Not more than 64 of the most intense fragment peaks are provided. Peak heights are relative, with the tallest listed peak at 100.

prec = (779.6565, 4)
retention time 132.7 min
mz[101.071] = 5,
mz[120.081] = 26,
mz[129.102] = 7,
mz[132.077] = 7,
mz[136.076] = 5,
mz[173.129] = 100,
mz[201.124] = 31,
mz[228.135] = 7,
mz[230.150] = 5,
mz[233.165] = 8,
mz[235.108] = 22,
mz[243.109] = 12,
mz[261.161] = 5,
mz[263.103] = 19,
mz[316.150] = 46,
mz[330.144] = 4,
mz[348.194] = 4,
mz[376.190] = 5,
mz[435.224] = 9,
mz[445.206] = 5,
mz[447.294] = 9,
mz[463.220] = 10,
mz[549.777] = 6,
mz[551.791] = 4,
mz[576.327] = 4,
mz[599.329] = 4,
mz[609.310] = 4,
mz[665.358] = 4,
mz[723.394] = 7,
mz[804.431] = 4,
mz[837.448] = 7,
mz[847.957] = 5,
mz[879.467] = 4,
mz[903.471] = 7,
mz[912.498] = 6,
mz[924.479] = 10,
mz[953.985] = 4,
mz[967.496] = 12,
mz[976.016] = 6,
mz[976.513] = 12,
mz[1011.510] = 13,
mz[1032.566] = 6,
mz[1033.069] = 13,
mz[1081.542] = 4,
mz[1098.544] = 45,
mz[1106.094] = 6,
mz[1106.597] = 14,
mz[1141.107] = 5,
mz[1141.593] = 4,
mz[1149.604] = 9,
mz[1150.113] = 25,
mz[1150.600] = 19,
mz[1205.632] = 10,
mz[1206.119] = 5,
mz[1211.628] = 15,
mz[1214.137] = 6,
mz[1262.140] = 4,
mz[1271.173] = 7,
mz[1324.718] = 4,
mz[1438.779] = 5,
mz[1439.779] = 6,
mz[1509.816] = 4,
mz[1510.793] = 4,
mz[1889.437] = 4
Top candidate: SLDFLNQSFIQQK(cam)ANLLSSSNFEATKK [0.75] / anything else [0.25]
Labelled peaks: 101.071 (imm(Q)) | 120.081 (imm(F)) | 129.102 (y1-18) | 173.129 (a2) | 201.124 (b2) | 228.135 (internal-LN) | 230.150 (internal-TK) | 233.165 (internal-FL-28) | 235.108 (internal-SF) | 243.109 (internal-NQ) | 261.161 (internal-FL) | 263.103 (internal-DF) | 316.150 (b3) | 348.194 (internal-SFI) | 376.190 (internal-LDF) | 435.224 (a4) | 445.206 (b4-18) | 447.294 (y4) | 463.220 (b4) | 549.777 (y10^2+) | 837.448 (y7) | 847.957 (y15^2+) | 903.471 (y16-17^2+) | 924.479 (y8) | 967.496 (y17-17^2+) | 976.016 (y17^2+) | 976.513 (y17^2+ isotope) | 1011.510 (y9) | 1032.566 (y18^2+) | 1033.069 (y18^2+ isotope) | 1098.544 (y10) | 1106.094 (y19^2+) | 1106.597 (y19^2+ isotope) | 1141.107 (y20-17^2+) | 1149.604 (y20^2+) | 1211.628 (y11) | 1262.140 (b22-17^2+) | 1324.718 (y12)

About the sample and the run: Species sampled: Saccharomyces cerevisiae. Sample details: material: mitochondria. For digestion, trypsin was used. The mass spectrometer was Orbitrap Exploris 480.